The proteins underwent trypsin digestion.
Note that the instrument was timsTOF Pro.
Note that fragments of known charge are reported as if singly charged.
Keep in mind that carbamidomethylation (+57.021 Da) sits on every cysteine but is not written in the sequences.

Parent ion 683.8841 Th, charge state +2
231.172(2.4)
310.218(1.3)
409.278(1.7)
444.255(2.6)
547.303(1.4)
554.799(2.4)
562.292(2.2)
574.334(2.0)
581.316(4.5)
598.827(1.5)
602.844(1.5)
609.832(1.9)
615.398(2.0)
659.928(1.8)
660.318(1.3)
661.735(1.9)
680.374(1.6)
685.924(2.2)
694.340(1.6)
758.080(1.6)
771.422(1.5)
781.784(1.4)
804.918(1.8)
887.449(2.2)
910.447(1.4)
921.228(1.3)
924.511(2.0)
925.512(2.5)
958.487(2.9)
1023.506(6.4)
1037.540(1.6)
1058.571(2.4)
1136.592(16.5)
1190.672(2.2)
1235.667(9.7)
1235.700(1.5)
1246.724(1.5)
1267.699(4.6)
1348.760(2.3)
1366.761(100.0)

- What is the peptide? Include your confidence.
  - LDK(hib)SQIHDIVL (prob. 0.90)

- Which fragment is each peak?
  231.172: y2 | 924.511: y8 | 771.422: b6 | 1023.506: b8 | 1136.592: b9 | 1235.667: b10 | 1366.761: precursor

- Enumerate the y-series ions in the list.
  y2 and y8.

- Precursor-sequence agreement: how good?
  The deviation from the calculated m/z of 683.8825 is +2.4 ppm.